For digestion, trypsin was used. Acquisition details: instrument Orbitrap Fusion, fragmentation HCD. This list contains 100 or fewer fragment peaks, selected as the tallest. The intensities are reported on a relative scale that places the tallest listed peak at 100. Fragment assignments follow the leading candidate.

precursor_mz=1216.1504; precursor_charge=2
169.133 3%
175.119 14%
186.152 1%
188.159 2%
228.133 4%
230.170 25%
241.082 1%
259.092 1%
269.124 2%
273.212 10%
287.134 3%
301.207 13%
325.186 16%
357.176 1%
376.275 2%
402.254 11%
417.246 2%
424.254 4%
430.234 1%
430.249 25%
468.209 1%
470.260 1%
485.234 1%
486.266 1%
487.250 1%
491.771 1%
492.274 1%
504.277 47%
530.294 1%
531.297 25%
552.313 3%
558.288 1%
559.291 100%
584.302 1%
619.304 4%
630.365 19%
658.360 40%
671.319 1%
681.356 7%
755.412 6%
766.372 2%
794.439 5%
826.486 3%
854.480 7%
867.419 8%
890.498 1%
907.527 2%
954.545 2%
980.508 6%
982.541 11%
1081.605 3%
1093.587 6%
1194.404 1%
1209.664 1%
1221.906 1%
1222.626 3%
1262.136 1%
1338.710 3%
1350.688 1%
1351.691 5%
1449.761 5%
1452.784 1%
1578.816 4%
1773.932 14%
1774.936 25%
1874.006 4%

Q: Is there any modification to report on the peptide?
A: Yes, specifically a TMT 6/10/11-plex tag on the N-terminus.

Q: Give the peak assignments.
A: 175.119 is y1 | 417.246 is y3 | 504.277 is y4 | 619.304 is y5 | 766.372 is y6 | 867.419 is y7 | 980.508 is y8 | 1093.587 is y9 | 1222.626 is y10 | 1350.688 is y11 | 1449.761 is y12 | 1773.932 is y15 | 301.207 is b1 | 430.249 is b2 | 559.291 is b3 | 658.360 is b4 | 755.412 is b5 | 854.480 is b6 | 982.541 is b7 | 1081.605 is b8 | 1209.664 is b9 | 1338.710 is b10 | 287.134 is y2-NH3 | 486.266 is y4-H2O | 487.250 is y4-NH3 | 273.212 is a1 | 402.254 is a2 | 531.297 is a3 | 630.365 is a4 | 826.486 is a6 | 954.545 is a7 | 228.133 is internal VQ | 241.082 is internal EE-H2O | 259.092 is internal EE | 325.186 is internal PVQ | 357.176 is internal VQE | 424.254 is internal VPVQ | 470.260 is internal VQEI | 485.234 is internal QVQE | 552.313 is internal PVQVQ | 681.356 is internal PVQVQE | 230.170 is cleaved tag | 1774.936 is y15 M+1

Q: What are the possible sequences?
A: (+229.16)-AEEVPVQVQEIITFDSLER (99%)

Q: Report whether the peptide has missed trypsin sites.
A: Zero.